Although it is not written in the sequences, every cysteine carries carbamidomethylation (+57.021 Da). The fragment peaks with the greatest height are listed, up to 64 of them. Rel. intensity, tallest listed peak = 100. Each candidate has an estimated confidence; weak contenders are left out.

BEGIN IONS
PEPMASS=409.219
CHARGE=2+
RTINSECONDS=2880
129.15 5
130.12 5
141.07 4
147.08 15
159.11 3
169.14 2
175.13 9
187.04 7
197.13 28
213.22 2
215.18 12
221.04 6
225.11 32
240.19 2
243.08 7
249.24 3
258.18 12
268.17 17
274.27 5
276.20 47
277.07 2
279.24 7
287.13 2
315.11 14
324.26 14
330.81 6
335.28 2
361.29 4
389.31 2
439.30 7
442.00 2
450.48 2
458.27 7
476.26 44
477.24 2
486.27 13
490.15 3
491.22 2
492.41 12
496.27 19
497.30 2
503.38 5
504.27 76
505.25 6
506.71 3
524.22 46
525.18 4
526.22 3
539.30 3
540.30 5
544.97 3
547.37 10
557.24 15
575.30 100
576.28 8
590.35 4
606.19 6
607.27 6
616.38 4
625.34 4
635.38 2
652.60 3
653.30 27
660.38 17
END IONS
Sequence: EIADIEK [70%]; EIADLEK [25%]
The sequence fits with Ile and with Leu.
Peaks accounted for for the leading candidate: y5 at 575.30; y4 at 504.27; y2 at 276.20; b5-H2O at 524.22; b2-H2O at 225.11; b6-H2O at 653.30; y5-H2O at 557.24; y1 at 147.08; y4-H2O at 486.27; y2-H2O at 258.18; a2 at 215.18; y5 iso1 at 576.28; b2 at 243.08; y4 iso1 at 505.25; b5-H2O iso1 at 525.18; y3 at 389.31

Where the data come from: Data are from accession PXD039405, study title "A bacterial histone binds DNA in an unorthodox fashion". Conditions of this sample: organism: Bdellovibrio bacteriovorus; material: cells; extract: sucrose gradient top fraction (soluble cytosolic proteins); method: LTQ Orbitrap Velos, CID, 120 min stepped gradient. The sample was digested using trypsin. Which fragmentation method? CID. Low-resolution MS/MS; allow 0.5 m/z on fragment masses.